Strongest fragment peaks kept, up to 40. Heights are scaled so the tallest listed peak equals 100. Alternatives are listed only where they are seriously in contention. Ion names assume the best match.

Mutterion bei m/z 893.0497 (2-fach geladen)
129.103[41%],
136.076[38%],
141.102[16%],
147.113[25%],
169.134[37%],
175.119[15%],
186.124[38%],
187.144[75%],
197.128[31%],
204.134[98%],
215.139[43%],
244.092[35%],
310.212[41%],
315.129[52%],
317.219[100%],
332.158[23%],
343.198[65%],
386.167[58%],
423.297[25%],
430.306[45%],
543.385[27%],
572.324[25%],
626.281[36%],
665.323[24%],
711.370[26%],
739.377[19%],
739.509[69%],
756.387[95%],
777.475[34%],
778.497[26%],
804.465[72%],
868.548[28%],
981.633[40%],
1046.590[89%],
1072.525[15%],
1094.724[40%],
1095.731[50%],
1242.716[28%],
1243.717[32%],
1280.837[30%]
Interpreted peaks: 129.103 y1-18, 136.076 Y immonium, 147.113 y1, 186.124 y2-18, 187.144 a2, 197.128 b2-18, 204.134 y2, 215.139 b2, 310.212 int(PVL), 317.219 y3, 343.198 b3, 423.297 int(PVLL), 430.306 y4, 543.385 y5, 572.324 b9^2+, 739.509 y7, 777.475 y13-17^2+, 804.465 b6, 868.548 y8, 981.633 y9, 1046.590 b8, 1094.724 y10, 1095.731 y10 M+1, 1242.716 b10, 1243.717 b10 M+1
Possible identities:
1. TLQYK[+57.0215]LLEPVLLLGK (75%)
Measured neutral mass: 1784.085 Da

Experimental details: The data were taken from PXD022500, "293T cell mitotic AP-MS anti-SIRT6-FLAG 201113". The sample is from Homo sapiens. Sample conditions: strain: HEK293T; material: cells; treatment: paclitaxel (mitotic arrest); time: mitosis; medium: DMEM with 10% fetal bovine serum; extract: anti-FLAG immunoprecipitation, in-gel digest. Protease: trypsin. Peptides were fragmented with HCD and the spectra were recorded on Q Exactive HF.